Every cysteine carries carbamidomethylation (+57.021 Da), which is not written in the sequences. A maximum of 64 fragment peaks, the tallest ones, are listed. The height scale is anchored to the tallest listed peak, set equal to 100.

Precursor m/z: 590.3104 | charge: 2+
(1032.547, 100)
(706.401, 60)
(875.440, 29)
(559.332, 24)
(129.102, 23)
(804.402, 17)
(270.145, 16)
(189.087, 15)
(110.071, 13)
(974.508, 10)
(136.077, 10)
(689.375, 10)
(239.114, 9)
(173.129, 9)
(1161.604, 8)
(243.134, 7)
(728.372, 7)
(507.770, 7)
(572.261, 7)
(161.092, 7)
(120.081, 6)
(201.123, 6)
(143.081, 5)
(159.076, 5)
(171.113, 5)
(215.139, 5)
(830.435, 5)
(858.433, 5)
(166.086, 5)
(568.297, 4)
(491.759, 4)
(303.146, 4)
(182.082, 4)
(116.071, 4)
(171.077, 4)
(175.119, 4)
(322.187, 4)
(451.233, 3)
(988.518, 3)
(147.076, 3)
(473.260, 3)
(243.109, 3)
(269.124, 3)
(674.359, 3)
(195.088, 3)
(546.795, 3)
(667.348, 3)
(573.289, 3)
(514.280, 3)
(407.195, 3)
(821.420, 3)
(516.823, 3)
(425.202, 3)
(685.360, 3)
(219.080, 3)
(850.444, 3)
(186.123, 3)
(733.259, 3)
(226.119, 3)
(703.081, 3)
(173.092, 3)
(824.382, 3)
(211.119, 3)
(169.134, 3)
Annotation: 120.081 is immonium F, 161.092 is a2, 166.086 is y1, 171.077 is b2-18, 189.087 is b2, 270.145 is b3-18, 322.187 is y2, 451.233 is y3, 507.770 is b9^2, 546.795 is y9^2, 573.289 is b6, 689.375 is y5-17, 706.401 is y5, 804.402 is y6-17, 821.420 is y6, 830.435 is a8, 858.433 is b8, 875.440 is y7-17, 974.508 is y8-17
Best match: STVADVRERF 0.99
Elemental formula: C50H82N16O17; Mass error: +1.6 ppm; Share of listed intensity explained: 39%; Protein: Putative zinc finger matrin-type protein snu-23 (snu-23, P34670); Location: 127-136; Taxon: Caenorhabditis elegans; Cleavage: one end was not made by the enzyme; Order not shown by the fragments: V3-A4

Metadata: Sample from Caenorhabditis elegans. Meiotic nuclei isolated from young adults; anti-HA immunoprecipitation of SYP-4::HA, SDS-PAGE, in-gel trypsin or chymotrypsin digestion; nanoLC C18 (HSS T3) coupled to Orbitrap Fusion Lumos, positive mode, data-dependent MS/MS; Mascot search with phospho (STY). Experimental condition: strain: syp-4::ha(ie29); gfp::cosa-1(meIs8); genotype: HA-tagged SYP-4, GFP-tagged COSA-1; material: meiotic nuclei from germline; time: young adult (48 hours after L1); medium: peptone-enriched nematode growth medium with E. coli OP50; treatment: bait: anti-HA antibody (SYP-4::HA); extract: anti-HA immunoprecipitation, in-gel digestion. For digestion, chymotrypsin was used.